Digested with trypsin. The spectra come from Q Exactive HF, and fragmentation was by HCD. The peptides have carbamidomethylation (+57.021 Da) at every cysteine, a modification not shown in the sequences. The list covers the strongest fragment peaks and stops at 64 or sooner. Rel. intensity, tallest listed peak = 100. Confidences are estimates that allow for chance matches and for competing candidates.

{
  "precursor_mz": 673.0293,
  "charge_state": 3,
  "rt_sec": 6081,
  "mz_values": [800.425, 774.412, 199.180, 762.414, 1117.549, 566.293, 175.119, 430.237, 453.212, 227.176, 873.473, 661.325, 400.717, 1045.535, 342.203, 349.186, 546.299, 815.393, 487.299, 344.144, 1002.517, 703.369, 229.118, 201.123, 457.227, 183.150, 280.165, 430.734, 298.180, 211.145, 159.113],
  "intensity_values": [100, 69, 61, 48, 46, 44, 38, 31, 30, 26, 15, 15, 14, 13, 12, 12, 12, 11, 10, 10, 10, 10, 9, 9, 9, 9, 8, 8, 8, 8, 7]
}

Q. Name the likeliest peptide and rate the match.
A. SDHLIPVPLSSAPTDQAIR
Match probability: 0.99

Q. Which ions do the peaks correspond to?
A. 800.43 (y7), 199.18 (internal LI-CO), 762.41 (b7), 566.29 (b5), 175.12 (y1), 430.24 (b8++), 453.21 (b4), 227.18 (internal LI), 400.72 (y7++), 1045.54 (y10), 487.30 (y4), 703.37 (y6), 201.12 (internal LS), 183.15 (internal IP-CO), 211.15 (internal IP)

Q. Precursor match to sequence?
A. A theoretical m/z of 673.0286 puts the error at +1.0 ppm.